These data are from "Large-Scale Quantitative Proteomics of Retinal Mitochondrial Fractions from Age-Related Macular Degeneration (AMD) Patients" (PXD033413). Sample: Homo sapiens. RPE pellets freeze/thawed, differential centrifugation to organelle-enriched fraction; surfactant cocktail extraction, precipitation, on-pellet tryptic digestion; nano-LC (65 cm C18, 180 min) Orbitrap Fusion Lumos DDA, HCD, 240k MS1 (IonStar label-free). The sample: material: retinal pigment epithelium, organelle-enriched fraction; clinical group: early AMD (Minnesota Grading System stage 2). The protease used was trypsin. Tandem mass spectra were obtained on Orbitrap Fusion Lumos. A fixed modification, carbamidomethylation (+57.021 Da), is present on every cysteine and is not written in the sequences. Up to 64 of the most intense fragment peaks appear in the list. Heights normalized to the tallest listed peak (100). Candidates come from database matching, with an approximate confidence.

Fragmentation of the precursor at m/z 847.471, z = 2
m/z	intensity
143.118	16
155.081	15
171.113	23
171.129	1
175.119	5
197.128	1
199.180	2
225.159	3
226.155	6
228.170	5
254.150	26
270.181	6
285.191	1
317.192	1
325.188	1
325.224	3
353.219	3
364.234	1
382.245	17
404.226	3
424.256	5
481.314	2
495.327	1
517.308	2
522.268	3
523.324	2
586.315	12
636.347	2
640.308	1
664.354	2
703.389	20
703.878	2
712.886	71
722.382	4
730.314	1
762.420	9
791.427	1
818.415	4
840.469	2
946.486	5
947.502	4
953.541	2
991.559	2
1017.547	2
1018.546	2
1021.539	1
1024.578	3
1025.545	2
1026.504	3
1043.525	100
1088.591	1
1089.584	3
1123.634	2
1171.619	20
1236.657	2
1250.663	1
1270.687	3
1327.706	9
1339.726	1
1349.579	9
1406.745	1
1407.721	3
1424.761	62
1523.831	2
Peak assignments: y1 +R at 175.119, y3 +AA at 317.192, y4 +S at 404.226, y5 +I at 517.308, y6 +W at 703.389, y7 +D at 818.415, y9 +PQ at 1043.525, y9(2+) at 522.268, y10 +K at 1171.619, y10(2+) at 586.315, y11 +V at 1270.687, y12 +G at 1327.706, y12(2+) at 664.354, y13 +P at 1424.761, y13(2+) at 712.886, y14 +V at 1523.831, y14(2+) at 762.420, b2 +AV at 171.113, b3 +V at 270.181, b5 +PG at 424.256, b6 +V at 523.324, b10 at 991.559, y9-NH3 at 1026.504, y13-H2O at 1406.745, y13-H2O(2+) at 703.878, a2 at 143.118, a6 at 495.327, internal-PG at 155.081, internal-VP at 197.128, internal-KP at 226.155, internal-VK at 228.170, internal-VPG at 254.150, internal-GVK at 285.191, internal-VKP at 325.224, internal-VVPG at 353.219, internal-PGVK at 382.245, internal-PQDWI at 640.308
First choice: AVVPGVKPQDWISAAR
Estimated probability: 99%
Monoisotopic mass: 1692.9311 Da | Explained intensity: 88% | Protein match: Endoplasmic reticulum membrane protein complex subunit 7 (EMC7, Q9NPA0) | Residues: 51-66 | Taxon: Homo sapiens